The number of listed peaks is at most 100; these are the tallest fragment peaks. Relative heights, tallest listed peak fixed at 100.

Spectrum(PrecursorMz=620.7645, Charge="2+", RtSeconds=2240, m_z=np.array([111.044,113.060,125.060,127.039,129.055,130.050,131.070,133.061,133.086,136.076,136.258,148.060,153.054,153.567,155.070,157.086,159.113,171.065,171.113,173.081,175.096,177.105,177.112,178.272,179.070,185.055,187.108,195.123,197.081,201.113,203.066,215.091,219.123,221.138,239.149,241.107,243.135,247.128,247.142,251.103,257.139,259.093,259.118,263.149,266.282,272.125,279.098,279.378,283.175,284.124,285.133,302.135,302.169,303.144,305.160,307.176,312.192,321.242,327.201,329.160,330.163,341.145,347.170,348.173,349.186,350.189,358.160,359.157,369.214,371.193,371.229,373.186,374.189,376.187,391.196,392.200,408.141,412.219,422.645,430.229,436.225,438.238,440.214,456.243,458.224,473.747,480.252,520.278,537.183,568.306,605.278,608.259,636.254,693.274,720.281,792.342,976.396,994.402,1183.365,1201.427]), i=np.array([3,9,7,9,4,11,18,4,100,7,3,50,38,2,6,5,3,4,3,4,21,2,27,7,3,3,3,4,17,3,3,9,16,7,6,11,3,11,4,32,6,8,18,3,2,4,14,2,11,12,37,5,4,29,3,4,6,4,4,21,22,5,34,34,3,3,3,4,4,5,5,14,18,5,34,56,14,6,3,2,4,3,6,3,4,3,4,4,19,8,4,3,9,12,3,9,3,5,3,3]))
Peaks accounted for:
- y1 +E, 148.06
- y2 +V, 247.13
- y6, 605.28
- b2 +DY, 279.10
- b3 +E, 408.14
- b4 +E, 537.18
- b5 +V, 636.25
- b6 +G, 693.27
- b7 +V, 792.34
- b9 +DS, 994.40
- y1-H2O, 130.05
- b9-H2O, 976.40
- a2, 251.10
- a5, 608.26
- Y immonium, 136.08
Proposed sequence: DYEEVGVDSVE, almost certain, 99%
PTMs: none | Calculated mass: 1239.5143 Da | Error: +0.1 ppm | Backbone bonds with an ion: 8 of 10 | Order not shown by the fragments: D1-Y2, D8-S9

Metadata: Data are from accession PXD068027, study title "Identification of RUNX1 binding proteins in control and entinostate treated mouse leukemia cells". The sample analysed here came from Mus musculus. Conditions of this sample: strain: CM+ leukemia cells (Cbfb+/56M, Mx1-Cre+), mixed C57BL/6;129S background; material: leukemia cells, nuclear lysate; health: acute myeloid leukemia; treatment: entinostat; time: 24 h; extract: anti-RUNX1 immunoprecipitation. Proteins were subjected to digestion with trypsin. Instrument: Orbitrap Fusion Lumos, HCD.